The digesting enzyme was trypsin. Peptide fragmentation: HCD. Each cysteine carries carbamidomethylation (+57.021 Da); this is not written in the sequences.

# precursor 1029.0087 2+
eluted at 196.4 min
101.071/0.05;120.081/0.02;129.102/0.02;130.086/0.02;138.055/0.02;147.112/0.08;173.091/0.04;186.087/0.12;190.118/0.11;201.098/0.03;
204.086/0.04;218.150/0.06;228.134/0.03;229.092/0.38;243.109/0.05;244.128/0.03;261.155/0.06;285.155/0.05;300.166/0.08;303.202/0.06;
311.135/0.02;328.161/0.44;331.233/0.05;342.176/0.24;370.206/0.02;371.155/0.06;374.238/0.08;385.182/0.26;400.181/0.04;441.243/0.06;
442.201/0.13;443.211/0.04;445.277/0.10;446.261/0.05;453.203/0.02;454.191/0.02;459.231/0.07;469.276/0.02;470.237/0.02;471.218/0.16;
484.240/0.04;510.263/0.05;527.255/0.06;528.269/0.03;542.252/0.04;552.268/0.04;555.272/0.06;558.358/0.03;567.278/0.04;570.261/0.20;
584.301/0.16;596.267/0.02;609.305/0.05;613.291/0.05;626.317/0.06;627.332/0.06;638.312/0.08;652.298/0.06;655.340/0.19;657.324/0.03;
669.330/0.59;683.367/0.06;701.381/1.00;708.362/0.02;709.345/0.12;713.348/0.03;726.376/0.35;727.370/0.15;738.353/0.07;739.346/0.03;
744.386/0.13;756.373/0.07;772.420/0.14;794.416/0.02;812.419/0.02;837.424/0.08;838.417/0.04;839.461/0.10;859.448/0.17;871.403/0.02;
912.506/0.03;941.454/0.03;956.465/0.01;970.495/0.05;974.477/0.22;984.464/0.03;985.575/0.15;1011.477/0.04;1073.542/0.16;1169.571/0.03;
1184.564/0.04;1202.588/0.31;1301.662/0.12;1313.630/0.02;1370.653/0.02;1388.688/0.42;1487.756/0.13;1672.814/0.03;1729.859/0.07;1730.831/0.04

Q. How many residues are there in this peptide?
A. Its length is 21 residues.

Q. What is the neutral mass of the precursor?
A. That works out to 2056.003 Da: (m/z − 1.00728) × 2.

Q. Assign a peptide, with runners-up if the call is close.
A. [Carbamyl]-GQVGGQVSVEVDSAPGTDLAK
Assignment confidence: 0.99
Other possibilities: none in contention

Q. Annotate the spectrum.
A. {"101.071": "Imm-Q", "129.102": "y1-H2O+", "130.086": "y1-NH3+", "147.112": "y1+", "186.087": "GQ internal", "201.098": "a2+", "218.150": "y2+", "228.134": "QV internal", "229.092": "b2+", "243.109": "GGQ internal", "285.155": "QVG internal", "300.166": "a3+", "311.135": "b3-NH3+", "328.161": "b3+", "331.233": "y3+", "342.176": "QVGG internal", "371.155": "DSAP internal", "385.182": "b4+", "442.201": "b5+", "443.211": "VEVD internal", "446.261": "y4+", "484.240": "PGTDL internal", "528.269": "y11-H2O++", "555.272": "PGTDLA internal", "570.261": "b6+", "652.298": "b7-NH3+", "669.330": "b7+", "683.367": "y7-H2O+", "701.381": "y7+", "738.353": "b8-H2O+", "744.386": "y15++", "772.420": "y8+", "837.424": "b9-H2O+", "859.448": "y9+", "956.465": "y10-H2O+", "974.477": "y10+", "984.464": "b10+", "1073.542": "y11+", "1202.588": "y12+", "1301.662": "y13+", "1388.688": "y14+", "1487.756": "y15+", "1729.859": "y18+"}